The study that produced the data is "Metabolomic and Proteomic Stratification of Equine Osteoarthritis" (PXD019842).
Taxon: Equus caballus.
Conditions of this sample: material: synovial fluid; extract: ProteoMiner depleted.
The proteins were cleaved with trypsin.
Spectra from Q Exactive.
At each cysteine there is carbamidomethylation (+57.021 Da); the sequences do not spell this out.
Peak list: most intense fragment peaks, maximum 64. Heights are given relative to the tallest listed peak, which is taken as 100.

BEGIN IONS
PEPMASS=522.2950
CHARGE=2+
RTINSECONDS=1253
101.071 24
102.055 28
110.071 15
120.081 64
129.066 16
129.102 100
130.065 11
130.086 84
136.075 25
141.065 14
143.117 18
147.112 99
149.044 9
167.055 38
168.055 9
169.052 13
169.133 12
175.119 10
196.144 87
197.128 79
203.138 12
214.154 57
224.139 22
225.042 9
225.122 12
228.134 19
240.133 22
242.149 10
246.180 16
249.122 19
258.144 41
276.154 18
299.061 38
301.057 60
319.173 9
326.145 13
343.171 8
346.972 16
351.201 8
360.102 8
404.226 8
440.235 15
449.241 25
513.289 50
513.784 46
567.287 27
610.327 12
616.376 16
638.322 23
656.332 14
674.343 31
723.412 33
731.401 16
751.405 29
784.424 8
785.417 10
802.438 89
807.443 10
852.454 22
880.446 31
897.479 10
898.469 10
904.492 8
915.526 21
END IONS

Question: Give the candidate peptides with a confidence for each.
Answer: QLADRALEK
Certainty: high, 99%
Close rivals: none found

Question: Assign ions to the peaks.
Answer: y1 at 147.112; y2 at 276.154; y5 at 616.376; y6 at 731.401; y7 at 802.438; y8 at 915.526; b2 at 242.149; b8 at 897.479; b8^2+ at 449.241; y1-H2O at 129.102; y1-NH3 at 130.086; y2-H2O at 258.144; y7-H2O at 784.424; y7-NH3 at 785.417; b2-H2O at 224.139; b2-NH3 at 225.122; b5-NH3 at 567.287; b6-NH3 at 638.322; b6-H2O^2+ at 319.173; b7-NH3 at 751.405; b8-NH3 at 880.446; b8-H2O^2+ at 440.235; a1 at 101.071; a2 at 214.154; p-H2O^2+ at 513.289; p-NH3^2+ at 513.784; int(ADR) at 343.171; E immonium at 102.055

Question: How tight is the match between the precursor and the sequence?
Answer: The calculated m/z comes out at 522.2958, for an error of -1.6 ppm.

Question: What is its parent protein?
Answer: Histidine-rich glycoprotein (hrg, A0A915VF08), residues 159 to 167.

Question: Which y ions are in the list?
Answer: y1, y2, y5, y6, y7 and y8.